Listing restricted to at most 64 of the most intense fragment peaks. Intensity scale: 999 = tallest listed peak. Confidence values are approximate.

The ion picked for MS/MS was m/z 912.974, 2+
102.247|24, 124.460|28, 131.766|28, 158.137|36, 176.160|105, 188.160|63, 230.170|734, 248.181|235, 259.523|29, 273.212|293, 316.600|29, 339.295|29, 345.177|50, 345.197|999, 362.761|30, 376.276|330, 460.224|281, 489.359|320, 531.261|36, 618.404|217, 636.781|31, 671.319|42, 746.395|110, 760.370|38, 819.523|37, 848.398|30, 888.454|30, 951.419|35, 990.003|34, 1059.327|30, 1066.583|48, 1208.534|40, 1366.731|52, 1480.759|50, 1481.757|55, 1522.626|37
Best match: [TMT6plex]-N[Deamidated]DAGTASC[Carbamidomethyl]SIELK[TMT6plex]
Posterior probability: 0.99
Elemental formula: C70[13C]8H131N17[15N]2O28S
Cleavages seen: 7 of 12
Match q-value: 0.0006
Taxon: Mus musculus
Observed mass: 1823.933 Da
Fragment assignments:
230.170 → cleaved tag
345.197 → b1
376.276 → y1
460.224 → b2
489.359 → y2
531.261 → b3
618.404 → y3
671.319 → b5-18
760.370 → b6
1480.759 → y12
1481.757 → y12 isotope

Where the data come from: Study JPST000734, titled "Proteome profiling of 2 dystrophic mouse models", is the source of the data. The sample was taken from Mus musculus. The proteins underwent trypsin digestion. The instrument was Q Exactive, and the fragmentation method was HCD.